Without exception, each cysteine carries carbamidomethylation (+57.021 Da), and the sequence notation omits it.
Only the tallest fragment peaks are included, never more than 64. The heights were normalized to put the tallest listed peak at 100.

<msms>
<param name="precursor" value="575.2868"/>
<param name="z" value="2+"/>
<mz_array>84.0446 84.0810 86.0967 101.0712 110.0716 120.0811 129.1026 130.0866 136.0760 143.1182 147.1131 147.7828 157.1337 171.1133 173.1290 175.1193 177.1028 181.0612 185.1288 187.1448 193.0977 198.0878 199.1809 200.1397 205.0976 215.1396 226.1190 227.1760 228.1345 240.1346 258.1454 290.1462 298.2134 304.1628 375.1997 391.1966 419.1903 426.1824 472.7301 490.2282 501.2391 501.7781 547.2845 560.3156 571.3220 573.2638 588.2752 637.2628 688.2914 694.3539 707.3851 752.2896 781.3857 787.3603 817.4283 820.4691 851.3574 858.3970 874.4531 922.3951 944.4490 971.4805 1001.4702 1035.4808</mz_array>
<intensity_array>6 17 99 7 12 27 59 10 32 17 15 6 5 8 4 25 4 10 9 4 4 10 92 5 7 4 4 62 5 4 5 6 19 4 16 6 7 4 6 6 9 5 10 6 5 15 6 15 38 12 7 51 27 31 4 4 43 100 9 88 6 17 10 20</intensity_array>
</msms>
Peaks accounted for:
imm. E-18	84.0446
imm. K-17	84.0810
imm. L/I	86.0967
y1	175.1193
a2	199.1809
b2	227.1760
y2	290.1462
y3	419.1903
y4	547.2845
Suggested sequence: IINM[+15.9949]DKEDR, highly likely, 90%
Modified residues: oxidation on M4
Monoisotopic mass: 1148.5496 Da
Bond coverage: 5 of 8
Measured neutral mass: 1148.559 Da

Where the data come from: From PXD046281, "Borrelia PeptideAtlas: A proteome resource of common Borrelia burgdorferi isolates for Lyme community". Source organism: Borreliella burgdorferi. Conditions of this sample: run type: fraction series; strain: B31-5A4; extract: total proteome, high pH reversed-phase fractionation; fraction: fraction 14.